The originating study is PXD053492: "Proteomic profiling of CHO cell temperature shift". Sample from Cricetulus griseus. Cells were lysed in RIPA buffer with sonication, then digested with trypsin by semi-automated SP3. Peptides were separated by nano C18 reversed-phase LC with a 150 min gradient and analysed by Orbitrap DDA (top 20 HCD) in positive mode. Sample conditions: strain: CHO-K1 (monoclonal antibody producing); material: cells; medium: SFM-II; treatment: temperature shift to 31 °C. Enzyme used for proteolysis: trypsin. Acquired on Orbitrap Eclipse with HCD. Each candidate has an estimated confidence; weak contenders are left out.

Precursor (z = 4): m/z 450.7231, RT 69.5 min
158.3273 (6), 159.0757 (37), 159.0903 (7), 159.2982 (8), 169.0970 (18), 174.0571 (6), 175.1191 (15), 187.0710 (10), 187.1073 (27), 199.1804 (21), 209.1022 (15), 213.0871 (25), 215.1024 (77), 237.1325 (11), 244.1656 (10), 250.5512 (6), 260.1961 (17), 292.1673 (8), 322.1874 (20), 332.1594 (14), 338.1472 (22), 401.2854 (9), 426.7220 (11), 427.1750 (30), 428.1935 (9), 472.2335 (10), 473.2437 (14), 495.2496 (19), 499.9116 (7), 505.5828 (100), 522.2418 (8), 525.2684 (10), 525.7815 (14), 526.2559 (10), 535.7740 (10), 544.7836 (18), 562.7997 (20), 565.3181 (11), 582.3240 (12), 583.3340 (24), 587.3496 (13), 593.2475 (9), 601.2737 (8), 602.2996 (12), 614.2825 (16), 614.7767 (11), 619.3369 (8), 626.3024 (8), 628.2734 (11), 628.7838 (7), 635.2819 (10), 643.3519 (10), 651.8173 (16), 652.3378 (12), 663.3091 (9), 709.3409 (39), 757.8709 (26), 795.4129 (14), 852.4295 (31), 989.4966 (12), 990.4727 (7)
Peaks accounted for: 260.20 (y2), 583.33 (y4), 292.17 (y4^2), 795.41 (y6), 852.43 (y7), 426.72 (y7^2), 989.50 (y8), 495.25 (y8^2), 544.78 (y9^2), 602.30 (y10^2), 709.34 (y12^2), 757.87 (y13^2), 505.58 (y13^3), 215.10 (b2), 535.77 (y9-H2O^2), 187.11 (a2), 159.08 (internal-DA-CO), 169.10 (internal-AP), 187.07 (internal-DA), 213.09 (internal-PD), 237.13 (internal-VH), 663.31 (internal-PDVDVH), 159.09 (W immonium)
Best match: VDAPDVDVHGPDWHLK 99%
Modified residues: none; Elemental formula: C81H118N22O25; Monoisotopic mass: 1798.8638 Da; Precursor error: -0.3 ppm; Intensity explained: 55%; Cleavages seen: 10 of 15; Source protein: Neuroblast differentiation-associated protein AHNAK isoform X20 (Ahnak, A0A9J7GVT0); Position in protein: 1618-1633; Species: Cricetulus griseus; Neutral mass: 1798.863 Da; Stretches of unproven order: V1-D2, D5-V6, P11-D12, W13-H14, L15-K16